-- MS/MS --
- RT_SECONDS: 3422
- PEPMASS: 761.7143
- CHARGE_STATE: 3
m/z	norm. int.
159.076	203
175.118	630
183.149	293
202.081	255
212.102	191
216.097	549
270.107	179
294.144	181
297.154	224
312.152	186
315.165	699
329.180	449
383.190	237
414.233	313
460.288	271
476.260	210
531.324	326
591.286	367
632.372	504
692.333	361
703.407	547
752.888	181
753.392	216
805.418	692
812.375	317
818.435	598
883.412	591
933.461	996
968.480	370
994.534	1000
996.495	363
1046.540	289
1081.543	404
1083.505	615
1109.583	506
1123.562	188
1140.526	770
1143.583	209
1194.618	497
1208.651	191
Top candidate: [Carbamidomethyl]-YRVDTLYDGPLDDATATAIR (low, 60%); else YRVD[Carbamidomethyl]TLYDGPLDDATATAIR (very low, 5%)
Positional isomers that this scan does not fully resolve.
Matched peaks, assuming the first:
  175.118 y1
  270.107 internal DGP
  383.190 internal DGPL
  460.288 y4
  476.260 b3
  531.324 y5
  591.286 b4
  632.372 y6
  692.333 b5
  703.407 y7
  805.418 b6
  818.435 y8
  933.461 y9
  968.480 b7
  1046.540 y10
  1083.505 b8
  1140.526 b9

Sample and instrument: Sample from Phaeodactylum tricornutum. Experimental condition: material: cells. Proteins were cut into peptides with trypsin. The instrument in this experiment was Q Exactive Plus.